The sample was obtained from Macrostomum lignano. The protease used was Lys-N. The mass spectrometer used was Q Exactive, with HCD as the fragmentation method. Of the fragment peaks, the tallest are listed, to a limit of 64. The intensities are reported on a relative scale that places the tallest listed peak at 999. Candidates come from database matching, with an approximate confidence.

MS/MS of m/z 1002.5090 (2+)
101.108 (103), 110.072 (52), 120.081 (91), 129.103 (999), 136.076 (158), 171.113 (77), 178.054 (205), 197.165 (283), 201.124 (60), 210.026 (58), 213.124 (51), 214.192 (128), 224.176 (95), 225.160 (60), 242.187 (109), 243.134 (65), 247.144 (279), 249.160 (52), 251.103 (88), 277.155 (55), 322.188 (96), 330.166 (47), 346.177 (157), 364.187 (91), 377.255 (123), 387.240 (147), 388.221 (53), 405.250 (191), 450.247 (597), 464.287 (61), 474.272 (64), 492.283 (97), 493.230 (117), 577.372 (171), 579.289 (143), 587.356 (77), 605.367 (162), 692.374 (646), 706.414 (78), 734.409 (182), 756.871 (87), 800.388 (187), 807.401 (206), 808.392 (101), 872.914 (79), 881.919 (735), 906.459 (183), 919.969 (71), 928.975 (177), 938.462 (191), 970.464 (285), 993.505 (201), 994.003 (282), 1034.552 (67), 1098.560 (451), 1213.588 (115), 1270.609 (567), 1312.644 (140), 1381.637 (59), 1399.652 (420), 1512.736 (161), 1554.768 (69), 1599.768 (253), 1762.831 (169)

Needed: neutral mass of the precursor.
2003.003 Da, i.e. (m/z − 1.00728) × 2.

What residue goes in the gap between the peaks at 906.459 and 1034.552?
The interval measures 128.093 and matches lysine (K), residue mass 128.095.

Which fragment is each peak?
322.188 y2
450.247 y3
579.289 y4
692.374 y5
807.401 y6
970.464 y7
1098.560 y8
1213.588 y9
1270.609 y10
1399.652 y11
1512.736 y12
756.871 y12^2
1599.768 y13
800.388 y13^2
1762.831 y14
881.919 y14^2
938.462 y15^2
242.187 b2
405.250 b3
492.283 b4
605.367 b5
734.409 b6
906.459 b8
1034.552 b9
1312.644 b11
1554.768 b13
919.969 b15^2
1381.637 y11-18
872.914 y14-18^2
224.176 b2-18
225.160 b2-17
387.240 b3-18
388.221 b3-17
474.272 b4-18
587.356 b5-18
101.108 a1
214.192 a2
377.255 a3
464.287 a4
577.372 a5
706.414 a6
993.505 precursor-18^2
994.003 precursor-17^2
201.124 internal-SL
243.134 internal-LE
249.160 internal-IY-28
251.103 internal-YS
277.155 internal-IY
330.166 internal-SLE
346.177 internal-IYS-18
364.187 internal-IYS
493.230 internal-YSLE
120.081 F immonium
136.076 Y immonium

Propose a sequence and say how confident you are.
KIYSLEGDKYDLEQRF
Estimated confidence: 0.99

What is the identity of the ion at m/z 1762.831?
The peak at m/z 1762.831 belongs to y14, i.e. the last 14 residues (YSLEGDKYDLEQRF), charge 1+.

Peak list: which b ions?
b2, b3, b4, b5, b6, b8, b9, b11, b13 and b15.

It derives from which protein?
Troponin T, skeletal muscle (A0A1I8IF94), residues 894 to 909 (not unique: other genes encoding it, 10).

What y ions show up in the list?
y2, y3, y4, y5, y6, y7, y8, y9, y10, y11, y12, y13, y14 and y15.